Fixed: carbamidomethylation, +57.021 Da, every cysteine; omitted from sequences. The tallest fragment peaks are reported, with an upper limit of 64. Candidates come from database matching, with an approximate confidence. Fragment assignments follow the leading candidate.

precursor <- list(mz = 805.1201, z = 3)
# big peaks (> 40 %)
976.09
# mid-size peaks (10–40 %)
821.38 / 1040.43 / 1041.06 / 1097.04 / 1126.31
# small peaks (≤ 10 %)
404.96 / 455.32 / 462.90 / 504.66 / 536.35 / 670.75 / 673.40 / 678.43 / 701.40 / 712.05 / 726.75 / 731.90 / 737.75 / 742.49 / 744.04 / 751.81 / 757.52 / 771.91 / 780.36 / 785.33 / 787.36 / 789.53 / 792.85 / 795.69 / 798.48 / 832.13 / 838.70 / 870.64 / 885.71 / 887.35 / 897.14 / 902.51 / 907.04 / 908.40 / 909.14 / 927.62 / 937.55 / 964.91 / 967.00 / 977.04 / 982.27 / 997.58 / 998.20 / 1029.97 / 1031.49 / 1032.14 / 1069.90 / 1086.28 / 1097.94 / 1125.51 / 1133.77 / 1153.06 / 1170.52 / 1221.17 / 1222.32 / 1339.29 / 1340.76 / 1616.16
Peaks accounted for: {"y_11^2+": 670.75, "b_6": 673.40, "y_6": 701.40, "y_19^3+": 731.90, "b_13^2+": 751.81, "y_7-H2O": 780.36, "y_7": 798.48, "y_14^2+": 821.38, "y_15^2+": 870.64, "y_16^2+": 927.62, "y_17^2+": 976.09, "y_18^2+": 1041.06, "y_19^2+": 1097.04, "y_11": 1340.76}
Candidate sequences: {"YGIEPLVTLSHYEIPLTLVQK": 0.99}
Calculated mass: 2412.3304 Da | Precursor error: +3.3 ppm | Explained intensity: 48% | Cleavages seen: 10 of 20 | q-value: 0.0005 | Species: Trichococcus patagoniensis | Measured neutral mass: 2412.338 Da

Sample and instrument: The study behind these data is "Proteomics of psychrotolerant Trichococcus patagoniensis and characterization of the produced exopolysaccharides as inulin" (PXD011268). Origin (species): Trichococcus patagoniensis. Proteins were digested with trypsin. Fragment spectra were generated by CID and measured on LTQ Orbitrap. Fragment masses are of low resolution, good to about 0.5 m/z.